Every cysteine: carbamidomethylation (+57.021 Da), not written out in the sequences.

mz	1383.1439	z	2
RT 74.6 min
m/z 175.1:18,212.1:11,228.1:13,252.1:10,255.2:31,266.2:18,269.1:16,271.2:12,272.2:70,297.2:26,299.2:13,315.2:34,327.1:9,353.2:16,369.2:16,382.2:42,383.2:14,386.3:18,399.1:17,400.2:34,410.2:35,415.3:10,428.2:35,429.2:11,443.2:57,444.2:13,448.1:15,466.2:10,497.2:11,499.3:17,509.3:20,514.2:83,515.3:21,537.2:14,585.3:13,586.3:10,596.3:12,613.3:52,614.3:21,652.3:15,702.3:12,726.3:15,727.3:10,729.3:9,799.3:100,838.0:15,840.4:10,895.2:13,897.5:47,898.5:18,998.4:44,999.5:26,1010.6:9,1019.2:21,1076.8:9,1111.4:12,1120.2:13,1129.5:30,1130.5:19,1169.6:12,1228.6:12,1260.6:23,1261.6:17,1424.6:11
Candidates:
1. EAGGIVSDFTGGHNYMMTGNIVAGNPR (secure)
Theoretical neutral mass: 2764.2697 Da
Precursor error: +1.3 ppm
Share of listed intensity explained: 65%
Cleavages seen: 20 of 26
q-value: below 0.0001
Order not shown by the fragments: E1-G4, F9-T10, N14-Y15
Annotated peaks: 175.1 is y1, 272.2 is y2, 315.2 is b4, 369.2 is y3-NH3, 386.3 is y3, 400.2 is a5, 410.2 is b5-H2O, 428.2 is b5, 429.2 is b5 M+1, 443.2 is y4, 444.2 is y4 M+1, 497.2 is y5-NH3, 499.3 is a6, 509.3 is b6-H2O, 514.2 is y5, 515.3 is y5 M+1, 596.3 is b7-H2O or y6-NH3, 613.3 is y6, 614.3 is b7, 726.3 is y7, 729.3 is b8, 838.0 is y15^2, 840.4 is y8, 895.2 is y17^2, 897.5 is y9, 898.5 is y9 M+1, 998.4 is y10, 999.5 is y10 M+1, 1019.2 is y19^2, 1120.2 is y21^2, 1129.5 is y11, 1130.5 is y11 M+1, 1169.6 is y22^2, 1228.6 is b13, 1260.6 is y12, 1261.6 is y12 M+1

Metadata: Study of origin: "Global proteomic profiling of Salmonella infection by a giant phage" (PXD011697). Sample from Salmonella phage SPN3US. Sample conditions: material: cells; medium: M9CA medium with glucose. Digest: trypsin. Spectrometer: Orbitrap Fusion Lumos. Expect fragment mass errors of up to 0.5 m/z.